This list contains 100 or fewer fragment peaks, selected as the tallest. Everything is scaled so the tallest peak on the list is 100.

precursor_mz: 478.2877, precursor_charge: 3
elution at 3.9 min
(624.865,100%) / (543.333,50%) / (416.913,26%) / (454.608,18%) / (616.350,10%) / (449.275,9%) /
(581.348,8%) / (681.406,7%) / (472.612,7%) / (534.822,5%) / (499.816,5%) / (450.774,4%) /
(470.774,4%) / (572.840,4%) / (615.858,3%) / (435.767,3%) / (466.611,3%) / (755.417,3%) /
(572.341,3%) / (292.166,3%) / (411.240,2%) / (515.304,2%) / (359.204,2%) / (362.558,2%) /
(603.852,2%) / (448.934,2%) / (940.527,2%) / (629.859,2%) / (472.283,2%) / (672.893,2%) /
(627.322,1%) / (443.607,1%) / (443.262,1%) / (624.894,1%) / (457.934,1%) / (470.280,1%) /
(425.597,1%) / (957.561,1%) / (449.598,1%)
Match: ALYKGKKERPRS
Certainty: 0.99
Alternative assignments: none found
Elemental formula: C63H109N21O17
Intensity explained: 84%
Bond coverage: 7 of 11
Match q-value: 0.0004
Protein: Small ribosomal subunit protein uS12 (Rps23, P62267)
Protein positions: 132-143
Precursor neutral mass: 1431.841 Da
Ions assigned: [(292.166, "YK internal"), (359.204, "y3"), (362.558, "y9^3"), (416.913, "y10^3"), (443.262, "GKKE internal"), (450.774, "y7^2"), (454.608, "y11^3"), (470.280, "y8-H2O^2"), (470.774, "y8-NH3^2"), (472.283, "parent-H2O^3"), (472.612, "parent-NH3^3"), (515.304, "y4"), (534.822, "y9-NH3^2"), (543.333, "y9^2"), (615.858, "y10-H2O^2"), (616.350, "y10-NH3^2"), (624.865, "y10^2"), (627.322, "y5-NH3"), (672.893, "y11-NH3^2"), (681.406, "y11^2"), (755.417, "y6-NH3"), (940.527, "y8-NH3"), (957.561, "y8")]

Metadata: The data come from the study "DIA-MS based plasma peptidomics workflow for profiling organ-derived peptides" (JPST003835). Sample: Mus musculus. Recorded for this sample: material: liver; extract: endogenous peptide extract. Note that the peptides were measured with no protease digestion. Measurements were performed with timsTOF HT as the instrument.